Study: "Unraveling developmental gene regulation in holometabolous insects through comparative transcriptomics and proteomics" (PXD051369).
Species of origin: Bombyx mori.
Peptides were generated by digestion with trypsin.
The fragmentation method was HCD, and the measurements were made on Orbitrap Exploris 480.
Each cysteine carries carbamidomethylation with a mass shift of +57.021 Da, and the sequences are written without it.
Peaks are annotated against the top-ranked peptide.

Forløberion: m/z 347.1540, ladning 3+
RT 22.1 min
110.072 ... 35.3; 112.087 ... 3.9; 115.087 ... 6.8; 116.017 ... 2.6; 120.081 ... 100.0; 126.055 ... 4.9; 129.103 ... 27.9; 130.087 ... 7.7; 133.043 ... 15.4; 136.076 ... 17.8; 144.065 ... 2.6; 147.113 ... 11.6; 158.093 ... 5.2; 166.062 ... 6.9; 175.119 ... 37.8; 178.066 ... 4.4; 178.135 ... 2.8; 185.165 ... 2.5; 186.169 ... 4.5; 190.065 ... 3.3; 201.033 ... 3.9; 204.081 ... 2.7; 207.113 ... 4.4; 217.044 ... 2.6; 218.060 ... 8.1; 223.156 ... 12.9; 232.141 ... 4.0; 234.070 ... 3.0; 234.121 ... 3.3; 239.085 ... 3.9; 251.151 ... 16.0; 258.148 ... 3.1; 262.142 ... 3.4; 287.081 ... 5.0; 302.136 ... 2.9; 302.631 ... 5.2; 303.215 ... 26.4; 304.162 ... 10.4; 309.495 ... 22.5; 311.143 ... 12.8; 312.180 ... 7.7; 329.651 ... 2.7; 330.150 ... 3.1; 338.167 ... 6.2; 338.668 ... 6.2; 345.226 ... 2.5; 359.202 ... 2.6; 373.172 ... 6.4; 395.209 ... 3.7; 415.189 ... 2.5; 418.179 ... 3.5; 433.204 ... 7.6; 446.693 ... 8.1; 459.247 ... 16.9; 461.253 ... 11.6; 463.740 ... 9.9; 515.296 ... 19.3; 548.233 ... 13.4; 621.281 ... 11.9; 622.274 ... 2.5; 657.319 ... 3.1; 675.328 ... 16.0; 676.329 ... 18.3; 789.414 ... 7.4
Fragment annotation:
y1	175.119
y2	303.215
y4	515.296
y5	675.328
y5++	338.167
y6++	418.179
y7++	446.693
y1-NH3	158.093
y5-H2O	657.319
y5-NH3++	329.651
imm(R-NH3)	112.087
imm(F)	120.081
imm(C(cam))	133.043
Match: FGCCPDKR
Estimated confidence: high
Monoisotopic mass: 1038.4375 Da | Bonds covered: 6 of 7 | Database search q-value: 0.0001 | Residues whose order the peaks leave open: P5-D6
Another precursor seems to contribute: LHLKDEER, charge 3, m/z 347.19; its peaks: b2 251.151, y2 304.162, y3 433.204, y4 548.233, y5 676.329, y6 789.414